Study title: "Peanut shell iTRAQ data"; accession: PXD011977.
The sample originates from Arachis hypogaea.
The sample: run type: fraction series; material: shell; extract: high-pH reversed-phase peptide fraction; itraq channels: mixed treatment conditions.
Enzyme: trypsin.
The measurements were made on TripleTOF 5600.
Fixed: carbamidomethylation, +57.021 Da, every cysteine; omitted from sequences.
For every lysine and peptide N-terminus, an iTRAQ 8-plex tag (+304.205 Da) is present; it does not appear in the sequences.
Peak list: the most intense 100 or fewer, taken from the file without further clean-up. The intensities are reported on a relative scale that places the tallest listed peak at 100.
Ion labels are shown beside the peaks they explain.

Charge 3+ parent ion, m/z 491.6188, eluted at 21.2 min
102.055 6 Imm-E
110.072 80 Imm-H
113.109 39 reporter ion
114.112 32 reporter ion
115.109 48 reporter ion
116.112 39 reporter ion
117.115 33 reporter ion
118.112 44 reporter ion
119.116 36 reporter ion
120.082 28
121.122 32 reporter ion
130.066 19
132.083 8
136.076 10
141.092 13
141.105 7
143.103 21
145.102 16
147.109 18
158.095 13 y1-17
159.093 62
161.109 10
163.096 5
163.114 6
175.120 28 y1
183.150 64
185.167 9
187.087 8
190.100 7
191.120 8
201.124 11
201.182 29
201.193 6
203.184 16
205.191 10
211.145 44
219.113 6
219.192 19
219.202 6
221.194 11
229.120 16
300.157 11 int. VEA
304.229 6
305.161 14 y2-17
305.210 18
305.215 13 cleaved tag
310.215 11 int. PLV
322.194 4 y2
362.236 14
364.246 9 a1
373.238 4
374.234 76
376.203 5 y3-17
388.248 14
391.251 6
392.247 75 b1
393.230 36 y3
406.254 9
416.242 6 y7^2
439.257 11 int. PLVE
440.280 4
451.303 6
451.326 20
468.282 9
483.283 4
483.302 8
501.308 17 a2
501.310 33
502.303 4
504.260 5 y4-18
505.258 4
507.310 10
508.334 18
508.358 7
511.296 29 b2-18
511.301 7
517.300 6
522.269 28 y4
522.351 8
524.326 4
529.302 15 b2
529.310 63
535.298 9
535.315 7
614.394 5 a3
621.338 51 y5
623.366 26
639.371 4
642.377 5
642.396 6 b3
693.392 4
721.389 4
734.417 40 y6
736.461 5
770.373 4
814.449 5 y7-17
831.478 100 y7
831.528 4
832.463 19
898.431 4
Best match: SHIPLVEAFR, probability 90%
Formula: C61[13C]7H109N18[15N]O17
Mass error: -7.3 ppm
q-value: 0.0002
Order taken from the database: none